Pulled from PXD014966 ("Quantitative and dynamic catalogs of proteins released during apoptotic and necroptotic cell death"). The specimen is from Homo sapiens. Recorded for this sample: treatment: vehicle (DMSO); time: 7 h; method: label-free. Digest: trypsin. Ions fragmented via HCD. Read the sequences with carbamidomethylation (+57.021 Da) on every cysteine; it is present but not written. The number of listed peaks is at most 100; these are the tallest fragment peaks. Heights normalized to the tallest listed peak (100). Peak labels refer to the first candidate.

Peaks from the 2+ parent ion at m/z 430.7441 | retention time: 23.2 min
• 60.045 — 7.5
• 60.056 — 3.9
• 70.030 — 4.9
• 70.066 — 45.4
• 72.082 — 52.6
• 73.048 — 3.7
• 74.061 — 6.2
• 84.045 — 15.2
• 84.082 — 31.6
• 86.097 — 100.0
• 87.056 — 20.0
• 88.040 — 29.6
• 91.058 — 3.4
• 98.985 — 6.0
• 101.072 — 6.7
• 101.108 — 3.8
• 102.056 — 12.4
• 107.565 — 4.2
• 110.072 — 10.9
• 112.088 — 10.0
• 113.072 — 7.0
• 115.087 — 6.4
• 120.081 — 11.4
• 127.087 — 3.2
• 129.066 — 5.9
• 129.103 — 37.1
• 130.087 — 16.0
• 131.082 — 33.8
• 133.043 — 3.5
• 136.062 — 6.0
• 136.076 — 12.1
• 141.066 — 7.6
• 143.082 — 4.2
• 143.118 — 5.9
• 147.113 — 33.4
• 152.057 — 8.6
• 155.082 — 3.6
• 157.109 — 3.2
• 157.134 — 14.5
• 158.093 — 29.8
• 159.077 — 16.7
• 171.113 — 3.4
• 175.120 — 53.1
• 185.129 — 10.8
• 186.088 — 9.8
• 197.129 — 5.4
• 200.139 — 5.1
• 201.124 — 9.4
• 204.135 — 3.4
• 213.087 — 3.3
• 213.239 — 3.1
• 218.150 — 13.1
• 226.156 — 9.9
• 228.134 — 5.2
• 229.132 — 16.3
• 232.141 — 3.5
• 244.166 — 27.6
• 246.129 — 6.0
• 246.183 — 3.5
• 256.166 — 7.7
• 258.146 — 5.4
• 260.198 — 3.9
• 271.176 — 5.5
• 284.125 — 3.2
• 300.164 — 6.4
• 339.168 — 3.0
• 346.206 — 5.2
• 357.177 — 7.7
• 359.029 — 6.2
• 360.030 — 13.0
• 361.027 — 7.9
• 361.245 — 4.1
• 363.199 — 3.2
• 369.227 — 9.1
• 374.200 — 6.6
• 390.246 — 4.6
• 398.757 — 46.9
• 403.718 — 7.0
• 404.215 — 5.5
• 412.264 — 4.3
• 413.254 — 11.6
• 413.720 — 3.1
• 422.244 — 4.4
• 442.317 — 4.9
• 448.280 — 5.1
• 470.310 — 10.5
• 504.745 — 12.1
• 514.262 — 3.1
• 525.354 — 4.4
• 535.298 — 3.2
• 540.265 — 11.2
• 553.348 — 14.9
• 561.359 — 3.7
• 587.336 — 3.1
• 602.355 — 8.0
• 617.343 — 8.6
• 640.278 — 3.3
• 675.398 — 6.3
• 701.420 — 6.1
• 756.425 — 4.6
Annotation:
147.113 y_1
260.198 y_2
361.245 y_3
448.280 y_4
561.359 y_5
675.398 y_6
186.088 b_2
129.103 y_1-H2O
130.087 y_1-NH3
87.056 a_1
158.093 a_2
60.045 Imm-S
74.061 Imm-T
84.082 Imm-K-NH3
86.097 Imm-L/I
101.108 Imm-K
Ranked matches: {"NANLSTIK": 0.99}
Modifications: none; Calculated mass: 859.4763 Da; Explained intensity: 28%; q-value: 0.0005; Measured neutral mass: 859.474 Da; Order not shown by the fragments: N1-A2